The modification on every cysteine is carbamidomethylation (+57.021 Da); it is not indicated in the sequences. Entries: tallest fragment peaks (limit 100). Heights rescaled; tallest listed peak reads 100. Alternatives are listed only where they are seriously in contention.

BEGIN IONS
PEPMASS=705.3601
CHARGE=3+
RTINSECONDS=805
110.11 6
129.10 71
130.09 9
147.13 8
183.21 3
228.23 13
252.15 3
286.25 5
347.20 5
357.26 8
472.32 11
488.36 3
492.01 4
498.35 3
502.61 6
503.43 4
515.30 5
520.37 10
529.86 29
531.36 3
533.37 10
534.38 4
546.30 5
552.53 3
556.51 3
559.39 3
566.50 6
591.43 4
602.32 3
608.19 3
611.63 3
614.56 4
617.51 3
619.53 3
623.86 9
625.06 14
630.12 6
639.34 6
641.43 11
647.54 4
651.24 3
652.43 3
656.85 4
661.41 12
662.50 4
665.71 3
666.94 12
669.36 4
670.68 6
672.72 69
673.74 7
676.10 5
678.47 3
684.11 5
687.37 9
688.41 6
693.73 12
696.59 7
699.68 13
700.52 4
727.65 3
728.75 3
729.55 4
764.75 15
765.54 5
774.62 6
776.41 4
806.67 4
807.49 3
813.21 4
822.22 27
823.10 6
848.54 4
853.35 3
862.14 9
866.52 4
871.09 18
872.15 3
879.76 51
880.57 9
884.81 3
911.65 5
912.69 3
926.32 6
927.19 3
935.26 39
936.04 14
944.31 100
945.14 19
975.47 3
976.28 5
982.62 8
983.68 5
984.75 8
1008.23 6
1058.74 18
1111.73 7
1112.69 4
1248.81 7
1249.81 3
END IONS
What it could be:
  VKEN[Deamidated]DAAHHEAHLKGESIK, probability 95%
Elemental formula: C90H144N28O31
Calculated monoisotopic mass: 2113.0552 Da
Explained intensity: 61%
Bonds covered: 15 of 18
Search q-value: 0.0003
Taxon: Toxoplasma gondii
Peak labels: y1 (147.13), y3 (347.20), y5 (533.37), y6 (661.41), y7 (774.62), y8 (911.65), y9 (982.62), y9²⁺ (492.01), y10 (1111.73), y10²⁺ (556.51), y11 (1248.81), y11²⁺ (625.06), y12²⁺ (693.73), y14²⁺ (764.75), y15²⁺ (822.22), y16²⁺ (879.76), y17²⁺ (944.31), y18²⁺ (1008.23), y18³⁺ (672.72), b2 (228.23), b3 (357.26), b4 (472.32), b8 (866.52), b11²⁺ (602.32), b18²⁺ (984.75), y1-H2O (129.10), y5-H2O (515.30), y17-H2O²⁺ (935.26), b6-NH3 (641.43), precursor-H2O³⁺ (699.68), immonium H (110.11), y5+i (534.38), y6+i (662.50), y8+i (912.69), y9+i (983.68), y10+i (1112.69), y11+i (1249.81)

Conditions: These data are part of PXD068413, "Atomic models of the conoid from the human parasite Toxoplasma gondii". This sample is of Toxoplasma gondii origin. Digest: trypsin. MS used: Orbitrap Eclipse. Fragment m/z values are accurate only to about 0.5.